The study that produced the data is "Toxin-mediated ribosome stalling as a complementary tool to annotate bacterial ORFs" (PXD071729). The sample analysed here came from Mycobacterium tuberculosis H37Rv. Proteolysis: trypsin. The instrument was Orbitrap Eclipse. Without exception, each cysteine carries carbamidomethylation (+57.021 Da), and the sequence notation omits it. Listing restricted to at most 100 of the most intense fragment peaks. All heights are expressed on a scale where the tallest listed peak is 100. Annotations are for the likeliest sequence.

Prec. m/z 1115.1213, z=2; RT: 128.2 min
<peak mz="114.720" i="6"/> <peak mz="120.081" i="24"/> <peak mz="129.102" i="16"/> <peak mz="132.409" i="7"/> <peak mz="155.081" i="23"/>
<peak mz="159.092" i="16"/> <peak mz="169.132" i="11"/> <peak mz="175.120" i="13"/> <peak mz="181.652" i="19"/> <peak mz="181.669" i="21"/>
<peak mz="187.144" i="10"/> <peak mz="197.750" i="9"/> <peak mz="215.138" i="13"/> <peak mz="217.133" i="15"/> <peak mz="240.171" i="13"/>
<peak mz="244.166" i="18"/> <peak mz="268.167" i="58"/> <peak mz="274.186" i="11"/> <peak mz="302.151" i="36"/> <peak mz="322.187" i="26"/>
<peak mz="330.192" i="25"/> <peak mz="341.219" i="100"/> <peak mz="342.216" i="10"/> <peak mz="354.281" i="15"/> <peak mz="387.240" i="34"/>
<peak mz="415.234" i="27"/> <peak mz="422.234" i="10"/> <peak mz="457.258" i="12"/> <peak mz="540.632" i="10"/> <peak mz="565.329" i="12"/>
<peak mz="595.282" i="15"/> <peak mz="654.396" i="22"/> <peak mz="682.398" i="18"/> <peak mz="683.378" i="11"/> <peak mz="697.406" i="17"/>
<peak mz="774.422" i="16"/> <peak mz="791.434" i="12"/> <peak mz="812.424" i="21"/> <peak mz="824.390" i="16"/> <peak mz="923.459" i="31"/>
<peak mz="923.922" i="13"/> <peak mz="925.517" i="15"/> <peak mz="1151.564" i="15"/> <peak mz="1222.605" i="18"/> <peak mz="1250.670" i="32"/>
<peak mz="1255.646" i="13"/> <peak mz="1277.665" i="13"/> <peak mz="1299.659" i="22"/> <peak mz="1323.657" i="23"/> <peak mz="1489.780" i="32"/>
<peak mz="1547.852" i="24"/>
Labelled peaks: y2 +PK 244.166, y3 +P 341.219, y6 +GLW 697.406, y7 +D 812.424, y8 +I 925.517, y11 +PDI 1250.670, y14 +PSL 1547.852, y14(2+) 774.422, b3 +FPG 302.151, b4 +L 415.234, b7 +PGL 682.398, y1-H2O 129.102, a2 217.133, a4 387.240, a7 654.396, internal PGL 268.167, imm. F 120.081, imm. W 159.092
Sequence: FPGLPGLPSLPDIIDGLWPPK (90%)
Error: +1.6 ppm
Share of listed intensity explained: 50%
Bonds covered: 9 of 20
Protein match: ESX-1 secretion-associated protein EspE (espE, P9WJD3)
Organism: Mycobacterium tuberculosis
Observed mass: 2228.228 Da
Order taken from the database: F1-G3, P5-L7, P8-L10, P11-I13, G16-W18, P20-K21